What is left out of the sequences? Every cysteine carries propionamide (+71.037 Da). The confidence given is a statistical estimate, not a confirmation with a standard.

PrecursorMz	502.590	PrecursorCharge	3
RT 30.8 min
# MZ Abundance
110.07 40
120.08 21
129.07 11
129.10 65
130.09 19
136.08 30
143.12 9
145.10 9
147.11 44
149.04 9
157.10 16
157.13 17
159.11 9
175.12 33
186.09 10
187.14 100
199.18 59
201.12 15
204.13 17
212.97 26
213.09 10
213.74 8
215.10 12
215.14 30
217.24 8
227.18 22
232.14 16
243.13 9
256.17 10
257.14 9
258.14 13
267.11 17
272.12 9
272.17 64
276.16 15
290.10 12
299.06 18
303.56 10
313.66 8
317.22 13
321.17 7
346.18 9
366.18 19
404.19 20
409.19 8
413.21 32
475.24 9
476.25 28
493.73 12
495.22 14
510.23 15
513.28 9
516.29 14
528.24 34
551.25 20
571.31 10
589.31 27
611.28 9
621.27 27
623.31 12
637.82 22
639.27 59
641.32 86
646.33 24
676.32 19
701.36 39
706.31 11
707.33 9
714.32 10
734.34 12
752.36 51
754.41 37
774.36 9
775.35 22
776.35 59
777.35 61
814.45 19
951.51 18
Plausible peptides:
1) AAHETEIILDHEK	very strong
Calculated monoisotopic mass: 1504.7522 Da; Share of listed intensity explained: 34%; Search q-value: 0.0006; Precursor neutral mass: 1504.748 Da; Residues whose order the peaks leave open: A1-E4
Assignments: 641.32 y5; 129.10 y1-H2O; 639.27 b6; 752.36 b7; 147.11 y1; 110.07 H immonium; 754.41 y6; 528.24 y4; 413.21 y3; 621.27 b6-H2O; 130.09 y1-NH3; 510.23 b5; 276.16 y2; 495.22 int(LDHE); 258.14 y2-H2O; 623.31 y5-H2O; 734.34 b7-H2O; 611.28 a6; 409.19 b4; 321.17 y5++
Another precursor seems to contribute: TLNPEHLGQGGVQR [z=3] - 175.12 y1; 215.14 b2; 516.29 y5; 701.36 y7; 814.45 y8; 951.51 y9

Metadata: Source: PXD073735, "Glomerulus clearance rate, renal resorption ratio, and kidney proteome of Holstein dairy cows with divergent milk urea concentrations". The sample material stems from Bos taurus. Experimental condition: strain: German Holstein; material: kidney cortex and medulla; medium: total mixed ration, 15% crude protein. The protease used was trypsin. Data were collected on Q Exactive HF.